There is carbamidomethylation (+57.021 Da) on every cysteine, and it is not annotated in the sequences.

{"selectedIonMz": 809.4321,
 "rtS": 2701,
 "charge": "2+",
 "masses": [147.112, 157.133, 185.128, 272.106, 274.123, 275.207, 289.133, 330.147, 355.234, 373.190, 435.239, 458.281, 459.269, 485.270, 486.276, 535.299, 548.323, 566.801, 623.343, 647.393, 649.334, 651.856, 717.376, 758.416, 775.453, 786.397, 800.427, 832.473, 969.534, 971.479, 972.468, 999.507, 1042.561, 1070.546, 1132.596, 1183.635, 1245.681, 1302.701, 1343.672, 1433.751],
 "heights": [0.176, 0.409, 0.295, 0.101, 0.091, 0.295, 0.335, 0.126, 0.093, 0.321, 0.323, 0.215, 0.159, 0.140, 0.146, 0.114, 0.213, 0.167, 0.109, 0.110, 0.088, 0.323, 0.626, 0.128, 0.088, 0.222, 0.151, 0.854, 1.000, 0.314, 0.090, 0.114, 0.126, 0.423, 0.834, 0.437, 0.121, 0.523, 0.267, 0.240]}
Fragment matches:
147.11 y1+
275.21 y2+
435.24 y3+
548.32 y4+
647.39 y5+
775.45 y6+
832.47 y7+
969.53 y8+
485.27 y8++
1132.60 y9+
566.80 y9++
1245.68 y10+
623.34 y10++
1302.70 y11+
651.86 y11++
1433.75 y12+
717.38 y12++
185.13 b2+
373.19 b4+
486.28 b5+
649.33 b6+
786.40 b7+
971.48 b9+
1070.55 b10+
1183.64 b11+
1343.67 b12+
157.13 a2+
458.28 a5+
800.43 p-H2O++
274.12 internal LC
289.13 internal CK
Proposed peptide: ALMGLYHGQVLCKK (confident, 99%)
Modifications: only the fixed ones; Elemental formula: C72H120N20O18S2; Monoisotopic mass: 1616.8531 Da; Explained intensity: 90%; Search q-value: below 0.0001; Order not fixed by the main ion series: A1-L2

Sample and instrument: Origin (species): Homo sapiens. Experimental condition: material: retinal pigment epithelium, organelle-enriched fraction; clinical group: no AMD (Minnesota Grading System stage 1). Protease used: trypsin. The data come from Orbitrap Fusion Lumos.